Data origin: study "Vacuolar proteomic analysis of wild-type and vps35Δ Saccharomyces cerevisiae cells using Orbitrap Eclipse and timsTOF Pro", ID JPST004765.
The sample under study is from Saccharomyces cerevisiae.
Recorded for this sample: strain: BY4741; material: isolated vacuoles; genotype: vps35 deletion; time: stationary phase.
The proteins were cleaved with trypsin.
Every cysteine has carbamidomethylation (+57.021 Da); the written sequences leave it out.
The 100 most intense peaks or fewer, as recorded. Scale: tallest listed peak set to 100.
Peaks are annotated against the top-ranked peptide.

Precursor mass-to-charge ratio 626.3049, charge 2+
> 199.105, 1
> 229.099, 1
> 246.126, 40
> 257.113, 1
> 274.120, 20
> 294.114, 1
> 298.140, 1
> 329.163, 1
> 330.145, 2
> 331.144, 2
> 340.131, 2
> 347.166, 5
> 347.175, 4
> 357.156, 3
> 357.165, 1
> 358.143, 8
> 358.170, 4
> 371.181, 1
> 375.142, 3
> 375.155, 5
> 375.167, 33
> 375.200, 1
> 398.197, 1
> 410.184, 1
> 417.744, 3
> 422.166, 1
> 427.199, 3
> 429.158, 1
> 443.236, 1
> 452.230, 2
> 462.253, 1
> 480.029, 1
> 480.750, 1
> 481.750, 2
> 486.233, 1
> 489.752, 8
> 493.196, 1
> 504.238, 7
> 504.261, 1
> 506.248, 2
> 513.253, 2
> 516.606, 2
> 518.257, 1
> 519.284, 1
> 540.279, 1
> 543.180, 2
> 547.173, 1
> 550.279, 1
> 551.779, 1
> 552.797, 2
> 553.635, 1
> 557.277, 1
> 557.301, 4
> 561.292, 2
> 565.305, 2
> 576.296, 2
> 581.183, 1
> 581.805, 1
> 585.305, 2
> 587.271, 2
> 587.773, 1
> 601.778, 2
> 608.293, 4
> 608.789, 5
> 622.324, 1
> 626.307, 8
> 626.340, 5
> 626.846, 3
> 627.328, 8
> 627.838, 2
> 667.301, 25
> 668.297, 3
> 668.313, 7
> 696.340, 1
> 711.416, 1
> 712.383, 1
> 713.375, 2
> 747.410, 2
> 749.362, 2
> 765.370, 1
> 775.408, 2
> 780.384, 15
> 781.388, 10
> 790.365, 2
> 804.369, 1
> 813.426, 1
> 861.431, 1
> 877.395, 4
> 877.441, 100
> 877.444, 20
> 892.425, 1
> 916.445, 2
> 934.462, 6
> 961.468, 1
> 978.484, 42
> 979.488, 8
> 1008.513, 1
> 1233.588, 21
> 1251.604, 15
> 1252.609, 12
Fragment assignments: 375.20 y3 +EAR, 504.24 y4 +E, 667.30 y5 +Y, 780.38 y6 +L, 877.44 y7 +P, 978.48 y8 +T, 489.75 y8^2, 274.12 b2 +CI, 375.17 b3 +T, 585.31 b5 +PL, 877.40 b7 +YE, 358.17 y3-NH3, 486.23 y4-H2O, 961.47 y8-NH3, 357.16 b3-H2O, 246.13 a2, 347.18 a3, 557.30 a5, 626.31 prec^2, 1251.60 prec, 199.11 int. TP, 493.20 int. YEEA, 668.30 y5 isotope, 668.31 y5 isotope, 781.39 y6 isotope, 979.49 y8 isotope, 1252.61 prec isotope
ID: CITPLYEEAR, 0.99
Mods: only the fixed ones | Theoretical neutral mass: 1250.5965 Da | Precursor error: -1.0 ppm | From protein: Transcriptional regulator CRZ1 (CRZ1, P53968) | Location: 661-670 | Taxon: Saccharomyces cerevisiae